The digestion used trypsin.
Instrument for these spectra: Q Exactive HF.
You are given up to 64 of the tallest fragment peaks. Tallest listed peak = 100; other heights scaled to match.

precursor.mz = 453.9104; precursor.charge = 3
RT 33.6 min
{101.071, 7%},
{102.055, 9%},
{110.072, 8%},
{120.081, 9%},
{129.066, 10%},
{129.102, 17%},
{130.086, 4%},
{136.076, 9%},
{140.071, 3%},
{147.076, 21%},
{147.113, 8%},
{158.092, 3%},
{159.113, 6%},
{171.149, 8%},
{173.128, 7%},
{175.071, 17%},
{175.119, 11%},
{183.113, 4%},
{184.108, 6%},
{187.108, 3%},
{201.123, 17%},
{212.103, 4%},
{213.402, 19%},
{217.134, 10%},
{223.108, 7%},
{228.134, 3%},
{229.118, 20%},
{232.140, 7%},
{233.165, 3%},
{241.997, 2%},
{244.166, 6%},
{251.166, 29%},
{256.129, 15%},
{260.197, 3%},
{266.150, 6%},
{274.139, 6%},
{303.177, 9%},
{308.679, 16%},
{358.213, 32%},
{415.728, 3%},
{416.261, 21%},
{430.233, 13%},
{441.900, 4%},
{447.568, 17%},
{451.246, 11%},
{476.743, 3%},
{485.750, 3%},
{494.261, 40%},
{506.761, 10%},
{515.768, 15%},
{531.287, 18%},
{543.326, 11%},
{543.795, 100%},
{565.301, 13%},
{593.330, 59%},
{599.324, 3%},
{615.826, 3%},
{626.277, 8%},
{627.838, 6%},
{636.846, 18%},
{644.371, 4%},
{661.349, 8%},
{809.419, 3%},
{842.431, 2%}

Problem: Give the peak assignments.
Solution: 175.119 (y1 +R); 232.140 (y2 +G); 543.326 (y5 +PLT); 430.233 (y7++ +C[+57.0215]R); 494.261 (y8++ +Q); 543.795 (y9++ +V); 593.330 (y10++ +V); 636.846 (y11++ +S); 175.071 (b2 +SS); 274.139 (b3 +V); 158.092 (y1-NH3); 842.431 (y7-NH3); 485.750 (y8-NH3++); 627.838 (y11-H2O++); 256.129 (b3-H2O); 147.076 (a2); 159.113 (internal SV-CO); 187.108 (internal SV); 228.134 (internal VQ); 101.071 (immonium Q)

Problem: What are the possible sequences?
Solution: SSVVQC[+57.0215]RPLTGR, probability 99%

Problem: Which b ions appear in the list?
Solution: b2 and b3.

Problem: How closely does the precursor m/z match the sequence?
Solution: The theoretical value, m/z 453.9102, yields a relative error of +0.4 ppm.

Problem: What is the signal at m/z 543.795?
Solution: m/z 543.795 is labelled y9++, which refers to the last 9 residues (VQCRPLTGR), charge 2+.

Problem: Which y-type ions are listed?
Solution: y1, y2, y5, y7, y8, y9, y10 and y11.